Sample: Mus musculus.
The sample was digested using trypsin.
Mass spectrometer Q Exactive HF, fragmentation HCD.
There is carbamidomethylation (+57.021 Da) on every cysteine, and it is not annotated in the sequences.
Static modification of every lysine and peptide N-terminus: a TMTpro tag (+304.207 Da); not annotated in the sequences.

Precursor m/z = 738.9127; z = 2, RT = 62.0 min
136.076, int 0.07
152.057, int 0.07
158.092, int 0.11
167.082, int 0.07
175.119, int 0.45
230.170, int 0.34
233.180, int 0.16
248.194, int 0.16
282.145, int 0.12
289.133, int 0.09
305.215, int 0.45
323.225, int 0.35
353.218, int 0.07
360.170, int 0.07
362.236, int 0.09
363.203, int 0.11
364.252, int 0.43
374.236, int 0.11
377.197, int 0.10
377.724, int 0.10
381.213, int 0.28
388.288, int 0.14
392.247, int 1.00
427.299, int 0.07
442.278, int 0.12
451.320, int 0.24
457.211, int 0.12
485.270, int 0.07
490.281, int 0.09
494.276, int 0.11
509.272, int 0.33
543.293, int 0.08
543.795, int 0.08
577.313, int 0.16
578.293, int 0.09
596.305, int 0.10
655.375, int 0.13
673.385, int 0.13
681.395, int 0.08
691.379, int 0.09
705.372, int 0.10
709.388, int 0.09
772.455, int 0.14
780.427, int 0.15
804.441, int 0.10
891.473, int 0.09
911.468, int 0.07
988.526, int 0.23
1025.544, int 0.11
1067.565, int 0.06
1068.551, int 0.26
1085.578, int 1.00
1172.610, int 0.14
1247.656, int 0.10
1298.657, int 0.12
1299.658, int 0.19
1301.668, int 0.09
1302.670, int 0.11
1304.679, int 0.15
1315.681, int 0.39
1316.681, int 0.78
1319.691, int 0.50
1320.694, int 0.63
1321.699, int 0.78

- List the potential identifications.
  #1 SPPSVQSLAMR [0.99]

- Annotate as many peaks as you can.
  158.092 -> y1-NH3+; 175.119 -> y1+; 282.145 -> int(PPS); 289.133 -> y2-NH3+; 305.215 -> whole tag; 360.170 -> y3-NH3+; 364.252 -> a1+; 377.197 -> y3+; 381.213 -> int(PPSV); 392.247 -> b1+; 490.281 -> y4+; 509.272 -> int(PPSVQ); 543.293 -> y10++; 543.795 -> y10++ isotope; 577.313 -> y5+; 596.305 -> int(PPSVQS); 655.375 -> b4-H2O+; 673.385 -> b4+; 705.372 -> y6+; 772.455 -> b5+; 804.441 -> y7+; 891.473 -> y8+; 988.526 -> y9+; 1067.565 -> y10-H2O+; 1068.551 -> y10-NH3+; 1085.578 -> y10+